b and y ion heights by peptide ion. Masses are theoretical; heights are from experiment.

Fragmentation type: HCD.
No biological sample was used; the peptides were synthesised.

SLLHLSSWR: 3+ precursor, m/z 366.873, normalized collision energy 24
175.119 4 y1
201.123 15 b2
361.198 4 y2
393.206 100 y6 2+
448.230 13 y3
449.748 79 y7 2+
451.266 5 b4
506.290 14 y8 2+
535.262 48 y4
648.346 90 y5
785.405 8 y6

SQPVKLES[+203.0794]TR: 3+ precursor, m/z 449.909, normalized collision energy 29
175.119 2 y1
216.098 100 b2
276.167 1 y2
468.753 22 y6 2+
518.288 2 y7 2+
566.278 8 y3
566.814 39 y8 2+
695.321 18 y4
808.405 37 y5
936.500 39 y6
1035.568 3 y7

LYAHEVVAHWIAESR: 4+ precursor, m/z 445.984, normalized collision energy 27
175.119 2 y1
243.129 2 b4 2+
262.151 19 y2
277.155 4 b2
307.650 2 b5 2+
381.201 3 y6 2+
391.194 5 y3
402.873 2 b10 3+
449.730 11 y7 2+
462.231 41 y4
478.581 54 y12 3+
485.251 8 b4
502.260 56 y13 3+
510.767 7 b9 2+
534.783 10 y9 2+
556.615 100 y14 3+
575.315 38 y5
584.317 11 y10 2+
603.806 4 b10 2+
614.293 2 b5
648.838 26 y11 2+
717.368 11 y12 2+
752.886 2 y13 2+
761.394 26 y6
812.430 1 b7
883.467 5 b8
898.453 3 y7
969.490 2 y8

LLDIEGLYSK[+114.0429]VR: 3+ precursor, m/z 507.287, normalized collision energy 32
175.119 13 y1
227.175 19 b2
274.187 18 y2
302.182 5 y4 2+
342.202 21 b3
383.714 15 y5 2+
440.256 2 y6 2+
455.286 3 b4
468.767 2 y7 2+
516.325 26 y3
533.288 4 y8 2+
584.329 1 b5
589.830 2 y9 2+
603.357 100 y4
641.350 14 b6
647.344 3 y10 2+
703.886 1 y11 2+
754.435 3 b7
766.421 81 y5
879.505 11 y6
936.526 40 y7
1065.569 25 y8
1178.653 1 y9

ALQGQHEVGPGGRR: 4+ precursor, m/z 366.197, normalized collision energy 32
175.119 38 y1
185.128 23 b2
271.662 34 y5 2+
300.172 77 y6 2+
322.174 68 y9 3+
349.706 96 y7 2+
383.867 11 y11 3+
414.228 100 y8 2+
445.263 8 y4
482.757 92 y9 2+
542.316 21 y5
546.786 15 y10 2+
575.297 47 y11 2+
599.337 26 y6
639.327 11 y12 2+
698.406 11 y7
827.448 6 y8

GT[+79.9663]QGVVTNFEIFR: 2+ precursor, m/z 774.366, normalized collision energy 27
175.119 6 y1
322.187 7 y2
435.271 7 y3
564.314 5 y4
711.382 11 y5
745.856 5 y12 2+
825.425 23 y6
926.473 70 y7
1025.542 100 y8
1124.610 14 y9
1181.631 41 y10

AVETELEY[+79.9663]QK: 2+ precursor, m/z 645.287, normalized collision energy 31
147.113 18 y1
171.113 96 b2
275.171 11 y2
300.155 20 b3
380.667 5 y5 2+
401.203 9 b4
495.713 4 y7 2+
518.201 66 y3
530.246 5 b5
647.244 65 y4
760.328 100 y5
889.370 26 y6
990.418 87 y7
1119.461 51 y8

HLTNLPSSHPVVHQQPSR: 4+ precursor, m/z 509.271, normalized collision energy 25
175.119 3 y1
251.150 34 b2
308.164 9 y5 2+
349.861 5 y9 3+
359.204 25 y3
376.694 3 y6 2+
395.548 8 y10 3+
424.558 7 y11 3+
426.228 3 y7 2+
466.241 23 b4
473.921 6 b13 3+
485.920 44 y13 3+
487.262 12 y4
494.254 16 b9 2+
516.607 14 b14 3+
523.615 6 y14 3+
524.288 89 y9 2+
559.294 18 b15 3+
561.629 3 y15 3+
579.325 28 b5
592.315 3 b11 2+
592.818 13 y10 2+
595.311 40 y16 3+
615.321 14 y5
633.006 13 y17 3+
636.334 8 y11 2+
641.849 11 b12 2+
676.378 2 b6
679.850 21 y12 2+
710.378 20 b13 2+
728.376 100 y13 2+
752.380 6 y6
774.408 2 b14 2+
841.940 2 y15 2+
850.442 6 b8
851.448 9 y7
1047.569 6 y9